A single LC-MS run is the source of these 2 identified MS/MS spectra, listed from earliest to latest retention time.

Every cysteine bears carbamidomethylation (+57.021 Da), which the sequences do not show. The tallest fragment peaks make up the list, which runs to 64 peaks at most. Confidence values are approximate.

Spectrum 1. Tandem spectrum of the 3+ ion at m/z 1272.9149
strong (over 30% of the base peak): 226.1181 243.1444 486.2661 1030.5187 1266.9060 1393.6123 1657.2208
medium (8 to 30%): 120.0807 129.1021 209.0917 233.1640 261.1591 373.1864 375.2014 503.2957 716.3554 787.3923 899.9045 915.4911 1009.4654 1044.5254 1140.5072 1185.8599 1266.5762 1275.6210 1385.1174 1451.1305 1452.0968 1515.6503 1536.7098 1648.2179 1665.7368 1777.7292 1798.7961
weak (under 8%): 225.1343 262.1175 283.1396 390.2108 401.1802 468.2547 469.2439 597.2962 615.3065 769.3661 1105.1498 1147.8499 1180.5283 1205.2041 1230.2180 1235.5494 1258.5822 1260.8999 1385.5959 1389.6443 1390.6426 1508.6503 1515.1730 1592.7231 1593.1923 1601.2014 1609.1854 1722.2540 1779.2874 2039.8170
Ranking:
- LFNKPSIDDSRPMSANEDFDFDTEEKATEPANGK isolated at M+1 | 0.90
Annotated peaks: 486.2661 -> y5, 615.3065 -> y6, 716.3554 -> y7, 787.3923 -> y8, 1044.5254 -> y10, 1389.6443 -> y13, 1536.7098 -> y14, 1798.7961 -> y16, 899.9045 -> y16++, 1393.6123 -> y25++, 1508.6503 -> y27++, 1657.2208 -> y30++, 1147.8499 -> y31+++, 1185.8599 -> y32+++, 261.1591 -> b2, 375.2014 -> b3, 503.2957 -> b4, 915.4911 -> b8, 1030.5187 -> b9, 1009.4654 -> b18++, 1140.5072 -> b20++, 1451.1305 -> b25++, 1515.1730 -> b26++, 1601.2014 -> b28++, 1665.7368 -> b29++, 129.1021 -> y1-H2O, 469.2439 -> y5-NH3, 597.2962 -> y6-H2O, 1648.2179 -> y30-H2O++, 233.1640 -> a2, 1266.5762 -> prec-H2O+++, 1266.9060 -> prec-NH3+++, 243.1444 -> internal NK, 262.1175 -> internal FN, 283.1396 -> internal PAN, 390.2108 -> internal FNK, 120.0807 -> imm(F), 1390.6426 -> y13 isotope

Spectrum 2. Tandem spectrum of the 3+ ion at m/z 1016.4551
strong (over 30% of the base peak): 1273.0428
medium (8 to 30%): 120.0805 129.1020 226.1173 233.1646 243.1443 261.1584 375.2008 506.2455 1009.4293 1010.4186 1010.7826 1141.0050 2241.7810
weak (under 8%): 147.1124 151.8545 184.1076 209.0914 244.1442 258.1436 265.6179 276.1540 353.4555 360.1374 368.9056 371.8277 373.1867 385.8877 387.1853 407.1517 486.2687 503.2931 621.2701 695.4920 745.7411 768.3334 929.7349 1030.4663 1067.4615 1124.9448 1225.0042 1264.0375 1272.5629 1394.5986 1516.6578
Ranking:
- LFNKPSIDDSRPMSANEDFDFDTEEK | 0.90
Annotated peaks: 147.1124 -> y1, 276.1540 -> y2, 506.2455 -> y4, 621.2701 -> y5, 768.3334 -> y6, 1009.4293 -> y17++, 1273.0428 -> y22++, 929.7349 -> y24+++, 261.1584 -> b2, 375.2008 -> b3, 503.2931 -> b4, 129.1020 -> y1-H2O, 258.1436 -> y2-H2O, 387.1853 -> y3-H2O, 1264.0375 -> y22-H2O++, 243.1443 -> b2-H2O, 486.2687 -> b4-NH3, 233.1646 -> a2, 1010.7826 -> prec-NH3+++, 360.1374 -> internal TEE, 120.0805 -> imm(F)

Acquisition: Source organism: Homo sapiens. The proteins were cleaved with trypsin. MS/MS fragmentation: HCD.